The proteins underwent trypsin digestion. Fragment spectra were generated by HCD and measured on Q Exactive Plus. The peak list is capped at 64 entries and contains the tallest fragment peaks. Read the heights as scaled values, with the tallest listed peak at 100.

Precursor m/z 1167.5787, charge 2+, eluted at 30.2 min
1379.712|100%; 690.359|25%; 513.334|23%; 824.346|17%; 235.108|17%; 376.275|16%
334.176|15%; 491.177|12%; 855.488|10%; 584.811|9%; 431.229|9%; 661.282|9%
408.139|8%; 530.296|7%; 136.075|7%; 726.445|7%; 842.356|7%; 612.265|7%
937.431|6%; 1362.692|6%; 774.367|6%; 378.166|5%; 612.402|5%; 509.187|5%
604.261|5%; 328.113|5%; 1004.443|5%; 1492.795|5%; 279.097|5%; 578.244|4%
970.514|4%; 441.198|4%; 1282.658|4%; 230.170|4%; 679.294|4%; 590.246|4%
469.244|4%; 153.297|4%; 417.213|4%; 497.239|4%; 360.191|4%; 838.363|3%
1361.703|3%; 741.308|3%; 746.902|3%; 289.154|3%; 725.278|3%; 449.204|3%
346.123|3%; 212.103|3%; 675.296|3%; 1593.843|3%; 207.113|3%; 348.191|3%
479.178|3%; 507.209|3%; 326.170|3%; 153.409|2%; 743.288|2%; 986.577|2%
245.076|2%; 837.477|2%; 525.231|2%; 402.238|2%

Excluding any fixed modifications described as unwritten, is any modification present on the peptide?
Yes, the peptide bears a TMT 6/10/11-plex tag on K18.

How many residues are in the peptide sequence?
Length: 18 residues.

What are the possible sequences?
YAVYDETIPNPTDENVHK(+229.16) (99%)

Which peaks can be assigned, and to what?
{"136.075": "imm. Y", "207.113": "a2+", "212.103": "int(PN)", "230.170": "intact tag", "235.108": "b2+", "245.076": "int(DE)", "279.097": "int(YD)", "328.113": "int(DET-H2O)", "334.176": "b3+", "346.123": "int(DET)", "376.275": "y1+", "378.166": "int(VYD)", "408.139": "int(YDE)", "449.204": "int(AVYD)", "469.244": "a4+", "497.239": "b4+", "507.209": "int(VYDE)", "509.187": "int(YDET)", "513.334": "y2+", "525.231": "int(PNPTD)", "612.265": "b5+", "612.402": "y3+", "690.359": "y10++", "726.445": "y4+", "741.308": "b6+", "746.902": "y11++", "824.346": "b7-H2O+", "837.477": "y5-H2O+", "842.356": "b7+", "855.488": "y5+", "937.431": "b8-H2O+", "970.514": "y6+", "1282.658": "y9+", "1361.703": "y10-H2O+", "1362.692": "y10-NH3+", "1379.712": "y10+", "1492.795": "y11+", "1593.843": "y12+"}

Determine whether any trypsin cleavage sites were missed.
There are none.

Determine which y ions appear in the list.
y1, y2, y3, y4, y5, y6, y9, y10, y11 and y12.

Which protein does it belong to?
Iron-containing alcohol dehydrogenase (DQK91_21595, A0A6P1Z9T4), residues 66 to 83.